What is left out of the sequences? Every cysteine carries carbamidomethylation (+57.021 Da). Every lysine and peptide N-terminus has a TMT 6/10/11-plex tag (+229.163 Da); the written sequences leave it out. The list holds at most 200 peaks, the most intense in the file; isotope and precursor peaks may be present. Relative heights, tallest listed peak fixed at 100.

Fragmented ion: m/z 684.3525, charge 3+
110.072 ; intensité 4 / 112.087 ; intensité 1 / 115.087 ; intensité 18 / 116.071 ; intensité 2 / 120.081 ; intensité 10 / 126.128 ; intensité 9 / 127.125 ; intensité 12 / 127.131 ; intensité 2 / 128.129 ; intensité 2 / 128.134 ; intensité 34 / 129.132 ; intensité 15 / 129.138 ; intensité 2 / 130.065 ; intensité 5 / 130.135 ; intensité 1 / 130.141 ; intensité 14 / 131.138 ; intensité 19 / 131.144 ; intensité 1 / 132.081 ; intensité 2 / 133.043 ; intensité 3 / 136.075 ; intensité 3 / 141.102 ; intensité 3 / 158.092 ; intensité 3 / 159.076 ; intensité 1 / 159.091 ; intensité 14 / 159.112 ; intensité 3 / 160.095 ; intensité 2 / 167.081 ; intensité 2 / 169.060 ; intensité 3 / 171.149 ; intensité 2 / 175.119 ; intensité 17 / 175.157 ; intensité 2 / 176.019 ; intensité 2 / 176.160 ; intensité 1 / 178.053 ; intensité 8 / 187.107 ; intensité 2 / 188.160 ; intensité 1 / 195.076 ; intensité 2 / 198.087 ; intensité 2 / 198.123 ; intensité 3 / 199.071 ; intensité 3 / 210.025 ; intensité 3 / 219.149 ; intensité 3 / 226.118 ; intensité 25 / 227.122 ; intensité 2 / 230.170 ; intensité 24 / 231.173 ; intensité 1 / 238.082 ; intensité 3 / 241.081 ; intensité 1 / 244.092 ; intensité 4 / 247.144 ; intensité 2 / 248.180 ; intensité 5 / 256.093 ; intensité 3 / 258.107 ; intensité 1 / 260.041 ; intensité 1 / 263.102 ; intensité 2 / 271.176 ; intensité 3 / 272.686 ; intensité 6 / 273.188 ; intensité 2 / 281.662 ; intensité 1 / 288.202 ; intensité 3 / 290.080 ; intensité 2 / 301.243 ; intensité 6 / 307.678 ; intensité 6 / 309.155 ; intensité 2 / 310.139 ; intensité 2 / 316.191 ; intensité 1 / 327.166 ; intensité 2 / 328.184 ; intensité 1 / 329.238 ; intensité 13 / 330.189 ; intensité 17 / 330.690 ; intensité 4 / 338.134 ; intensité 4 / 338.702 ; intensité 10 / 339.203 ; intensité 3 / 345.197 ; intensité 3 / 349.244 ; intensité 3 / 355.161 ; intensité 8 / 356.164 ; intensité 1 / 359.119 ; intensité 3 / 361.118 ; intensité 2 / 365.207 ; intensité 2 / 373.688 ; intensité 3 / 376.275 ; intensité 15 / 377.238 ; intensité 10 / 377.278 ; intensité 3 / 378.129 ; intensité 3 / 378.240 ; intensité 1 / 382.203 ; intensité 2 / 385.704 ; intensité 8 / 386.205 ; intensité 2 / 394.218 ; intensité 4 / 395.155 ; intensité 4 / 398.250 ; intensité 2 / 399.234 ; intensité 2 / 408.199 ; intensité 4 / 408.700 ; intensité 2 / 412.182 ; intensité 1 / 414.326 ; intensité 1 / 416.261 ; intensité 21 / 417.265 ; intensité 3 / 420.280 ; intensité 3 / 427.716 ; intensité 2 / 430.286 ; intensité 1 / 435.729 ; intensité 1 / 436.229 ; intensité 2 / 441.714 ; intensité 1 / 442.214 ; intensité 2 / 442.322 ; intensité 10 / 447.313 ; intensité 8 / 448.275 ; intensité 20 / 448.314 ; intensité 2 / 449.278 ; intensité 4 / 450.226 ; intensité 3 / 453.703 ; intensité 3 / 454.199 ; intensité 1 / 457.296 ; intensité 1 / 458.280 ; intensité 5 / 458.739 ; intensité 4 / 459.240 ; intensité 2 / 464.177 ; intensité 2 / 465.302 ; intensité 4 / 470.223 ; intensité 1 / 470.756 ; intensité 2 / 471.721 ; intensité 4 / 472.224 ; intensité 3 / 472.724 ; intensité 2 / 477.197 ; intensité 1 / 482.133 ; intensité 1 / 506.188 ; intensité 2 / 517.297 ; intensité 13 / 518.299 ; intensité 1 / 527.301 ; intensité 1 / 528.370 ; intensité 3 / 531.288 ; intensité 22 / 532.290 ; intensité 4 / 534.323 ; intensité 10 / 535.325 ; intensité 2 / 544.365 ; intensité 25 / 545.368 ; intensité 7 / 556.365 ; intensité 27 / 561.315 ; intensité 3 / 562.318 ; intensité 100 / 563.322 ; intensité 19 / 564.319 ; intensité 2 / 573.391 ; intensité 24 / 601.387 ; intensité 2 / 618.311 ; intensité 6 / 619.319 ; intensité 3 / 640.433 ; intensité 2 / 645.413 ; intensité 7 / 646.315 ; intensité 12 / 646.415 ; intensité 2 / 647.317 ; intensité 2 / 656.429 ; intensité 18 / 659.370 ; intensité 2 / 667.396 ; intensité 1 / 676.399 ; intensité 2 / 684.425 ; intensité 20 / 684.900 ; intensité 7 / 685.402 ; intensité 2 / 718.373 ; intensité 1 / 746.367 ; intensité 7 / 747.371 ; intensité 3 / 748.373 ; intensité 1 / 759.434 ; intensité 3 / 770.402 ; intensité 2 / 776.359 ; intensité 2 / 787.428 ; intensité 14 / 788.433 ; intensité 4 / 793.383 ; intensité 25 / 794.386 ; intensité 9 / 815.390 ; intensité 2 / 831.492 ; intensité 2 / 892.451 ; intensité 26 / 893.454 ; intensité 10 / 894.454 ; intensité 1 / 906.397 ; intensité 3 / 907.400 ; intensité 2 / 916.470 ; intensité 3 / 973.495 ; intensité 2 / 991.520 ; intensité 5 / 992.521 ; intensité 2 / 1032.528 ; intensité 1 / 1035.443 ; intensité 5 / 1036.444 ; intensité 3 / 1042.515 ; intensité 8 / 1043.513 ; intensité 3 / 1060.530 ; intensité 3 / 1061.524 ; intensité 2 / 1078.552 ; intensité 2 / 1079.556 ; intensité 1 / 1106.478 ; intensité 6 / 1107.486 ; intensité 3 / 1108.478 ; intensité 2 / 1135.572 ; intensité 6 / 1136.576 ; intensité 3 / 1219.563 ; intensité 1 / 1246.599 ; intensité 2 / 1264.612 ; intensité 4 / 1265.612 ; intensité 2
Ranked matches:
- FANPQEGSVVFDDQIR | very high
Monoisotopic mass: 2050.0323 Da | Explained intensity: 54% | Bond coverage: 15 of 15 | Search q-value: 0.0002 | Residues the ladder does not order: none
Peak identities:
mz,ion
562.318,b3
128.134,reporter
892.451,y7
793.383,y6
226.118,internal-PQ
230.170,intact tag
531.288,y4
416.261,y3
448.275,b2
563.322,b3 M+1
131.138,reporter
175.119,y1
129.132,reporter
130.141,reporter
787.428,b5
127.125,reporter
646.315,y5
377.238,b1
534.323,a3
120.081,F immonium
893.454,y7 M+1
794.386,y6 M+1
126.128,reporter
1042.515,b8-H2O
355.161,internal-PQE
1135.572,y10
991.520,y8
449.278,b2 M+1
788.433,b5 M+1
532.290,y4 M+1
244.092,internal-DQ
1264.612,y11
1043.513,b8-H2O M+1
219.149,internal-VF-CO
420.280,a2
158.092,y1-NH3
1136.576,y10 M+1
916.470,b6
417.265,y3 M+1
759.434,a5
349.244,a1
378.129,internal-FDD
271.176,y2-NH3
198.123,internal-PQ-CO
1060.530,b8
159.112,internal-SV-CO
288.202,y2
359.119,internal-DDQ
129.138,reporter
506.188,internal-FDDQ
535.325,a3 M+1
647.317,y5 M+1
247.144,internal-VF
992.521,y8 M+1
776.359,y6-NH3
127.131,reporter
1078.552,y9
1246.599,y11-H2O
187.107,internal-SV
659.370,b4
399.234,y3-NH3
1265.612,y11 M+1
398.250,y3-H2O
227.122,internal-PQ M+1
770.402,b5-NH3
973.495,b7
263.102,internal-FD
128.129,reporter
1032.528,a8
378.240,b1 M+1
412.182,internal-PQEG
894.454,y7 M+2
112.087,R-NH3 immonium
477.197,internal-VFDD
258.107,internal-QE
1079.556,y9 M+1
356.164,internal-PQE M+1
131.144,reporter
130.135,reporter
231.173,intact tag M+1

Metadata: The proteins underwent trypsin digestion.